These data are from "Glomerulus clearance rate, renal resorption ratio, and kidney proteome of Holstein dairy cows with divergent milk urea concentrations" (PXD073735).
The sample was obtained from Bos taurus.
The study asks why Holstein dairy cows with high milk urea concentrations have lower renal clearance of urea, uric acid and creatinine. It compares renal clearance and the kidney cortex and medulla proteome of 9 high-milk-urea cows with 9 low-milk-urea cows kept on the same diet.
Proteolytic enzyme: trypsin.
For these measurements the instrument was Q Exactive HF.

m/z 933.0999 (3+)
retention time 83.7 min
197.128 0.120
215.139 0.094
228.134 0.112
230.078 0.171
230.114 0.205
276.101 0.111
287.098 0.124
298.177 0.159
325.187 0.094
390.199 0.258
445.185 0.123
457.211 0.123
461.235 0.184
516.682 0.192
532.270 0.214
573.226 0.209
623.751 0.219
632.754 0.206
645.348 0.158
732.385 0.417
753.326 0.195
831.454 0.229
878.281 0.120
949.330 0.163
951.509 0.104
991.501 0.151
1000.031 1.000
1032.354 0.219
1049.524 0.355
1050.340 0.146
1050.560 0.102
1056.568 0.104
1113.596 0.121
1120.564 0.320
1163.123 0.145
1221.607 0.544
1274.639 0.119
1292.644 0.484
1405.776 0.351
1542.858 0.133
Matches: {"M(ox)QDQDEDATLTQLATAW(diox)VSLAAGGEK": "probable"}
Explained intensity: 49%
Backbone bonds with an ion: 12 of 25
Order not shown by the fragments: M1-Q2, D3-D7, A8-L13, G23-K26
Identified fragments:
| m/z | ion |
|---|---|
| 197.128 | internal TL-H2O |
| 215.139 | internal TL |
| 230.114 | internal TQ |
| 276.101 | b2 |
| 390.199 | y4 |
| 461.235 | y5 |
| 532.270 | y6 |
| 645.348 | y7 |
| 732.385 | y8 |
| 831.454 | y9 |
| 878.281 | b7 |
| 951.509 | y19-H2O++ |
| 1032.354 | b9-H2O |
| 1049.524 | y10 |
| 1120.564 | y11 |
| 1221.607 | y12 |
| 1274.639 | y13-H2O |
| 1292.644 | y13 |